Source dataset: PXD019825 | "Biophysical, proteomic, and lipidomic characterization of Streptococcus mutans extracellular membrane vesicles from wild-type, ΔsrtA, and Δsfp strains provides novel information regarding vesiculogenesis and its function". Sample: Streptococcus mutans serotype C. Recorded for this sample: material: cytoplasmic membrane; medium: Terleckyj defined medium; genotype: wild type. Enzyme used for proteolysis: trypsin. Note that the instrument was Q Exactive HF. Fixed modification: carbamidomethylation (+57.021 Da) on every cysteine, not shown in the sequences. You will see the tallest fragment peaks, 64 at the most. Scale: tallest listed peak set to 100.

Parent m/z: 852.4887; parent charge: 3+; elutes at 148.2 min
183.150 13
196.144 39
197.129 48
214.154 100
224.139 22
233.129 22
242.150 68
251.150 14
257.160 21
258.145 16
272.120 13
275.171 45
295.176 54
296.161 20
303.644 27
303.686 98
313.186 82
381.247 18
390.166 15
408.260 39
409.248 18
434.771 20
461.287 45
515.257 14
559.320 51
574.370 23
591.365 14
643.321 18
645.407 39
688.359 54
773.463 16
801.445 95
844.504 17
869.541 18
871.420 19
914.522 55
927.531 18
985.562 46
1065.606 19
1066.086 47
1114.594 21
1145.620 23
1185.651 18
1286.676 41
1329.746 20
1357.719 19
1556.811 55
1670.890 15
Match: QIAIPILHIAQATAEALLENGIQK, possible, 50% or QIAIPILHIAQATAEAILENGIQK, possible, 50%
These differ only by I and L, which have the same mass.
Measured neutral mass: 2554.444 Da
Identified fragments for the first candidate:
214.15 → a2
224.14 → b2-H2O
242.15 → b2
251.15 → internal LH
257.16 → y2-H2O
258.15 → y2-NH3
275.17 → y2
295.18 → b3-H2O
296.16 → b3-NH3
313.19 → b3
408.26 → b4-H2O
409.25 → b4-NH3
434.77 → b8-H2O²⁺
461.29 → internal PILH
559.32 → y5
574.37 → internal PILHI
591.37 → b11-NH3²⁺
645.41 → internal PILHIA
688.36 → y6
801.45 → y7
869.54 → b8-NH3
914.52 → y8
985.56 → y9
1065.61 → y20²⁺
1114.59 → y10
1185.65 → y11
1286.68 → y12
1357.72 → y13
1556.81 → y15